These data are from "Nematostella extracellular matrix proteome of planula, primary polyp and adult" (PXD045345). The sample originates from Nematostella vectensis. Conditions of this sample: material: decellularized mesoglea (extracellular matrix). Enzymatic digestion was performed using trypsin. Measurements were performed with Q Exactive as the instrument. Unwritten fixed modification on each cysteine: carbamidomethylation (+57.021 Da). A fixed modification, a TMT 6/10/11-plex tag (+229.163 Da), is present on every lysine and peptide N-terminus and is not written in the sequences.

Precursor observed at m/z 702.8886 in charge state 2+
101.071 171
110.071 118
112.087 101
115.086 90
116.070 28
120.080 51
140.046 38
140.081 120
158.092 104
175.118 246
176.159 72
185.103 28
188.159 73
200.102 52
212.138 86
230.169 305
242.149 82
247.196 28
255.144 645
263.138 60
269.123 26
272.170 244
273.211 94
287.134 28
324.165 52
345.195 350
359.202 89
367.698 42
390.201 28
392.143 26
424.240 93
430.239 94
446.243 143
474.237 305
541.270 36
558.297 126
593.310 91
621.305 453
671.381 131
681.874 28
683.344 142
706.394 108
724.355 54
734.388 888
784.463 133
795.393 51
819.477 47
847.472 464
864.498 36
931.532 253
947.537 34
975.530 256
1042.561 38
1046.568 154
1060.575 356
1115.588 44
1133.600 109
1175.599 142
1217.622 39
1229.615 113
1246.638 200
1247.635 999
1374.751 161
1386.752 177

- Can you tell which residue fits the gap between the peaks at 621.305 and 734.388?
  Difference 113.083, in line with leucine or isoleucine (L/I) (residue mass 113.084).

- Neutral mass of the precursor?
  1403.763 Da, from (m/z − 1.00728) × 2.

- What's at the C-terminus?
  Arginine, i.e. R.

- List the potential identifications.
  DEFLIQASPR
Confidence: 99%

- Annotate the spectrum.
  101.071 = immonium Q, 112.087 = immonium R-NH3, 120.080 = immonium F, 158.092 = y1-NH3, 175.118 = y1, 200.102 = internal-QA, 230.169 = whole tag, 242.149 = internal-IQ, 255.144 = y2-NH3, 269.123 = internal-QAS-H2O, 272.170 = y2, 287.134 = internal-QAS, 345.195 = b1, 359.202 = y3, 390.201 = internal-EFL, 430.239 = y4, 446.243 = a2, 474.237 = b2, 541.270 = y5-NH3, 558.297 = y5, 593.310 = a3, 621.305 = b3, 671.381 = y6, 706.394 = a4, 734.388 = b4, 784.463 = y7, 819.477 = a5, 847.472 = b5, 931.532 = y8, 947.537 = a6, 975.530 = b6, 1042.561 = y9-H2O, 1046.568 = b7, 1060.575 = y9, 1115.588 = b8-H2O, 1133.600 = b8

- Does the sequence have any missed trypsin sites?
  There are none.